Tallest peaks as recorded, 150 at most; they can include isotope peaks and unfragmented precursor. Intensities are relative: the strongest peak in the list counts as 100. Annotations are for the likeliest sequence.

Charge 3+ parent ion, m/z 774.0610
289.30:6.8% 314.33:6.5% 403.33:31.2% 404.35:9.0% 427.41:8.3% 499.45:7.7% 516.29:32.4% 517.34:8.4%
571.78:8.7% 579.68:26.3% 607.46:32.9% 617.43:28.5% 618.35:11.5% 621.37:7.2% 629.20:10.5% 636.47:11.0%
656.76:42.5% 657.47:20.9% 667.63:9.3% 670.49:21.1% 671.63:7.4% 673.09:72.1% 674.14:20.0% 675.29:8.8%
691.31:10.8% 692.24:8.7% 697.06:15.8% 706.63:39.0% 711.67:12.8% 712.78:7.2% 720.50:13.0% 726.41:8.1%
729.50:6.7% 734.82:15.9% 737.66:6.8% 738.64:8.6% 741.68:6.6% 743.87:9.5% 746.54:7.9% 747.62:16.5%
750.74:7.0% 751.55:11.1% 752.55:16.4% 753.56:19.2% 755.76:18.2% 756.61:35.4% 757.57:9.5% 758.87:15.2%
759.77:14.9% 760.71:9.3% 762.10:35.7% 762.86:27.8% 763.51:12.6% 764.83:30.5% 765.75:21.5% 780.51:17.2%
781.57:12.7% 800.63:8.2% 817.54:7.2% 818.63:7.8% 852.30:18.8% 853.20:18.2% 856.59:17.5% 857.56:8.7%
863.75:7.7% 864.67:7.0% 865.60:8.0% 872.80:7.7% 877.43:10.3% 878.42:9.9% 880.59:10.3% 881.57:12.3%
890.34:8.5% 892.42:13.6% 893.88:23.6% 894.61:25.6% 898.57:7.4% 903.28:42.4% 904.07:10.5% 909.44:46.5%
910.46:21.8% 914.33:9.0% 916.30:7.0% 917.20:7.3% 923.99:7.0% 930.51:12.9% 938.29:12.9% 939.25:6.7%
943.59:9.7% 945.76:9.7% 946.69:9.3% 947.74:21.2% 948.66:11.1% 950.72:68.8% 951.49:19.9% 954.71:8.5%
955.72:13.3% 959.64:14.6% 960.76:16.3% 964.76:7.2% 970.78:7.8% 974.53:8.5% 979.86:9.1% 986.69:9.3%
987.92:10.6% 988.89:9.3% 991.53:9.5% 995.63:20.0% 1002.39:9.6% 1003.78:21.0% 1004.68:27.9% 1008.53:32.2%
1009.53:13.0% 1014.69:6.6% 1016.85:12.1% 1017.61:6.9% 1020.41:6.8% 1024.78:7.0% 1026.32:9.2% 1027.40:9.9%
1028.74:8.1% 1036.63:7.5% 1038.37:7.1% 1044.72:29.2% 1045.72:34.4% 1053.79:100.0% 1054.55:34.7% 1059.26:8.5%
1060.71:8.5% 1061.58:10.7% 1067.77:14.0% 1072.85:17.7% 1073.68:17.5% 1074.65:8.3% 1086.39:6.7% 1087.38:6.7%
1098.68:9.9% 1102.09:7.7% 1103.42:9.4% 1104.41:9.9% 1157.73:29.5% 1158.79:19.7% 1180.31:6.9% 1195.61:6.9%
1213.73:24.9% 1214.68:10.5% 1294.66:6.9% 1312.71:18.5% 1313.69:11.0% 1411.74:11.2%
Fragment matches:
289.30	y2 +NR
403.33	y3 +N
516.29	y4 +L
617.43	y5 +T
780.51	y6 +Y
909.44	y7 +E
1008.53	y8 +V
890.34	y15^2+
947.74	y16^2+ +D
1053.79	y18^2+ +VI
314.33	b3 +TIV
427.41	b4 +I
898.57	b8
1213.73	b11 +EDA
607.46	b11^2+
1312.71	b12 +V
656.76	b12^2+
1411.74	b13 +V
706.63	b13^2+
903.28	b16^2+ +EYT
959.64	b17^2+ +L
1016.85	b18^2+ +N
751.55	b7-H2O
880.59	b8-H2O
1195.61	b11-H2O
1294.66	b12-H2O
762.10	b14-H2O^2+
950.72	b17-H2O^2+
404.35	y3 isotope
517.34	y4 isotope
618.35	y5 isotope
910.46	y7 isotope
1009.53	y8 isotope
1214.68	b11 isotope
1313.69	b12 isotope
Candidates:
- TIVIDNIEEDAVVEYTLNNR (0.99)
Chemical formula: C100H162N26O37
Backbone bonds with an ion: 13 of 19

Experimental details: Species in the dataset: Bathymodiolus thermophilus and Bathymodiolus azoricus. Recorded for this sample: material: gill tissue. Digest: trypsin. MS2 resolution: low (0.5 m/z tolerance).